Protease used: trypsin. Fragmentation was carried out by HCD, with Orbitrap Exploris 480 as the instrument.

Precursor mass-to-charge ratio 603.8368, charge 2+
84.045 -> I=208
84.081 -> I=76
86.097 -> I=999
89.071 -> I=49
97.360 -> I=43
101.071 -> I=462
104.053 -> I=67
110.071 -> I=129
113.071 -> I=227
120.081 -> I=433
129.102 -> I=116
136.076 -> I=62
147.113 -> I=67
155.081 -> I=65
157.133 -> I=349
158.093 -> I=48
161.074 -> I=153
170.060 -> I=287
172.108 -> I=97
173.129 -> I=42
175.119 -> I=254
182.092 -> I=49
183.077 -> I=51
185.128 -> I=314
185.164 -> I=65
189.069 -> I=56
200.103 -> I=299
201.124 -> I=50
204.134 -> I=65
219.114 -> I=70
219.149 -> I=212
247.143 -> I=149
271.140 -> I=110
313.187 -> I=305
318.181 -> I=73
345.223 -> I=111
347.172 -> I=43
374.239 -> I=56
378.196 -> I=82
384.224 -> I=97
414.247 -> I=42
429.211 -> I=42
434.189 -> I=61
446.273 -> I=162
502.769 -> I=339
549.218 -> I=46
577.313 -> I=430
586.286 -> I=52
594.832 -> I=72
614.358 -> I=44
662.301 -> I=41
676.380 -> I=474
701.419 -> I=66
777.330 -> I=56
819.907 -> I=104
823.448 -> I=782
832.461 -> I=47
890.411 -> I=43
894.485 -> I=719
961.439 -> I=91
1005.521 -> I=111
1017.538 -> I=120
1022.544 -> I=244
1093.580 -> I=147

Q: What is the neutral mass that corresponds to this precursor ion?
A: 1205.659 Da, from (m/z − 1.00728) × 2.

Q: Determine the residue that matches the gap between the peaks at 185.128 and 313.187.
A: The step is 128.059; glutamine (Q) has residue mass 128.059 and matches it.

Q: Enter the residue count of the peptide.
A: Peptide length = 11 residues.

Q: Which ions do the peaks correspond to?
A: 175.12 is y1 +R, 345.22 is y3 +GI, 446.27 is y4 +T, 577.31 is y5 +M, 676.38 is y6 +V, 823.45 is y7 +F, 894.49 is y8 +A, 1022.54 is y9 +Q, 1093.58 is y10 +A, 185.13 is b2 +IA, 313.19 is b3 +Q, 384.22 is b4 +A, 158.09 is y1-NH3, 1005.52 is y9-NH3, 502.77 is y9-H2O 2+, 157.13 is a2, 594.83 is precursor-H2O 2+, 172.11 is internal-AQ-CO, 200.10 is internal-AQ, 219.11 is internal-AF, 219.15 is internal-FV-CO, 247.14 is internal-FV, 271.14 is internal-AQA, 318.18 is internal-AFV, 347.17 is internal-QAF, 84.05 is imm Q-NH3, 86.10 is imm L/I, 101.07 is imm Q, 104.05 is imm M, 120.08 is imm F

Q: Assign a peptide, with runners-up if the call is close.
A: IAQAFVMTGIR
Reliability: 99%
Probably mixed in: GMGGAMDLVAGVK, 2+, precursor 603.30. Ions: 147.11 is y1, 189.07 is b2, 374.24 is y4, 701.42 is y7, 832.46 is y8, 1017.54 is y11